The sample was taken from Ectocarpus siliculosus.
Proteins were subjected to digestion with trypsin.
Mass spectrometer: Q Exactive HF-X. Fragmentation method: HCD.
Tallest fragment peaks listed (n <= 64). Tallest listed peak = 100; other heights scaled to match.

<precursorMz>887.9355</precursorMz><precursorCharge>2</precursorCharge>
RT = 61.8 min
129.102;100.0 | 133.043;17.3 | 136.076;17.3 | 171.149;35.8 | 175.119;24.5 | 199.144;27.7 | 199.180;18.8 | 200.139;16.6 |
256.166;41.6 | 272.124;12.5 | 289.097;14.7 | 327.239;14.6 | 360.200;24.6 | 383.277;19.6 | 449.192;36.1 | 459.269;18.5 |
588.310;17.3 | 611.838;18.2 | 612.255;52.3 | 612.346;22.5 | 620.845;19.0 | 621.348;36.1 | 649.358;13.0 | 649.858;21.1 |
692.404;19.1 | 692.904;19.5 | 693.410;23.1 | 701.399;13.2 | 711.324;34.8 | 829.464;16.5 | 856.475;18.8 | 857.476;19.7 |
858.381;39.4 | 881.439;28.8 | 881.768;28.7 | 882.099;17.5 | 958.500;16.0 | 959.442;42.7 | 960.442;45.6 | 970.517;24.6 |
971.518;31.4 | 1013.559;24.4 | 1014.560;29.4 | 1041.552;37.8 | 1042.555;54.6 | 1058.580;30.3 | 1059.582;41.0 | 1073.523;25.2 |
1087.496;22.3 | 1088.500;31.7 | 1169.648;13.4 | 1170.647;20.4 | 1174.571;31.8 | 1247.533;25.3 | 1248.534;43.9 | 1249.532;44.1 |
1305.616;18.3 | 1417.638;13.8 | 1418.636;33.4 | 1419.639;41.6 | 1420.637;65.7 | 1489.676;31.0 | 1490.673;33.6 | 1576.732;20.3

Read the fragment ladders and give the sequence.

The precursor sits at m/z 887.9355 with charge 2+, so the neutral mass is 1773.856 Da.

y-ion series, C-terminus onward, starting at 19.018 (water plus a proton):
y1 175.119: +156.101 = R
y3 360.200: +185.081 = a gap (could be A + N, or G + Q, in either order)
y4 459.269: +99.069 = V
y5 588.310: +129.041 = E
y6 701.399: +113.089 = L/I
y8 958.500: +257.101 = a gap (could be A + W, or C(+57.02) + P, or E + Q, in either order)
y9 1073.523: +115.023 = D
y10 1174.571: +101.048 = T
y11 1305.616: +131.045 = M
y12 1420.637: +115.021 = D
y(n) 1576.732: +156.095 = a gap (could be R, or G + V, in either order)
Subtracting the last y ion from MH+: 198.13 = perhaps V + V

b ladder from the N-terminus, baseline proton = 1.007:
b2 199.144: +198.137 = perhaps V + V
b3 256.166: +57.022 = G

From b 256.166, y 1420.637 and the neutral mass: 99.07 = V

That gives [198.137]GVDMTD[257.101]LEV[185.081]R; these steps do not settle the rest. Mass does not tell L from I, so L stands for either.

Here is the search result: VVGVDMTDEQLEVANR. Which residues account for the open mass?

198.137 = VV (calculated 198.137)
257.101 = EQ (calculated 257.101)
185.081 = AN (calculated 185.080)
Calculated mass 1773.857 Da; observed 1773.856 Da.

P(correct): 0.99
Assigned peaks:
  1420.64 y12
  256.17 b3
  171.15 a2
  1174.57 y10
  199.14 b2
  1073.52 y9
  360.20 y3
  175.12 y1
  1576.73 y14
  459.27 y4
  1305.62 y11
  588.31 y5
  958.50 y8
  701.40 y6
  272.12 internal-GVD